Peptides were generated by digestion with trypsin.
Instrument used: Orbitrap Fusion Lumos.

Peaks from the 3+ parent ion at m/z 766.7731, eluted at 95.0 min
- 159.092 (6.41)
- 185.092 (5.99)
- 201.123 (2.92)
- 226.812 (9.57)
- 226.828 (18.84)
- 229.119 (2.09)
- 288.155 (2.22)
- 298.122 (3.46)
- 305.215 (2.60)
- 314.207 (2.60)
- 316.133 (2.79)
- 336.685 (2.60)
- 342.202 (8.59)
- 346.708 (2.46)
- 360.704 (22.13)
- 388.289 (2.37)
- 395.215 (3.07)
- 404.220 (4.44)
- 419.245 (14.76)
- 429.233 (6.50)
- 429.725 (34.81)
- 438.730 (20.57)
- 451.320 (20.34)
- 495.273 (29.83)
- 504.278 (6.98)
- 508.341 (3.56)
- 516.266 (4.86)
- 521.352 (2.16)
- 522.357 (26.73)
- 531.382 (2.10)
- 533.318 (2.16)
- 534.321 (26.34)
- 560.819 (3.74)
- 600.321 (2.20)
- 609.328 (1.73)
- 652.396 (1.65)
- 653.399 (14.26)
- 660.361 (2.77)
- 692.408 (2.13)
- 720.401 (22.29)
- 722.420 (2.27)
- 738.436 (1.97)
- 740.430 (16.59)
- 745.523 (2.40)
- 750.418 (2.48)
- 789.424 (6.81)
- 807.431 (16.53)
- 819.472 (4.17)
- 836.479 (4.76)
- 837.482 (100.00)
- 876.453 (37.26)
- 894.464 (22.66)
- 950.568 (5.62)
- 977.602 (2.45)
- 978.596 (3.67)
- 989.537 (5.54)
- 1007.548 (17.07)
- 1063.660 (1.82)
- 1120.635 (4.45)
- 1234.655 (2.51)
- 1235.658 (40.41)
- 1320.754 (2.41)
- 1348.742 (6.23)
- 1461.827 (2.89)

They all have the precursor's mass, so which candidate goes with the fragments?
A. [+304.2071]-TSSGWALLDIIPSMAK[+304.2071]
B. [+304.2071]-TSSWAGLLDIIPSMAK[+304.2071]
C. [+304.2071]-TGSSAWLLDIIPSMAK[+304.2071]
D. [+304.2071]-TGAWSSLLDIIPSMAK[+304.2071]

D: [+304.2071]-TGAWSSLLDIIPSMAK[+304.2071]. The number of matched b and y ions is 15 for A, 14 for B, 14 for C and 17 for D.

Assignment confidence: very high
Fragment annotation:
y5: 837.482
b9: 1235.658
b6-H2O: 876.453
y2: 522.357
b3: 534.321
b6: 894.464
b4: 720.401
y1: 451.320
b7: 1007.548
y4: 740.430
b5: 807.431
y5++: 419.245
y3: 653.399
int(LLD): 342.202
b5-H2O: 789.424
int(SLLD): 429.233
immonium W: 159.092
b10: 1348.742
int(PS): 185.092
y6: 950.568
b7-H2O: 989.537
b8: 1120.635
y5-H2O: 819.472
int(PSM-H2O): 298.122
int(SL): 201.123
b11: 1461.827
int(PSM): 316.133
intact tag: 305.215
int(SLL): 314.207
a10: 1320.754
y4-H2O: 722.420
int(SSL): 288.155
a4: 692.408
int(LD): 229.119
y7: 1063.660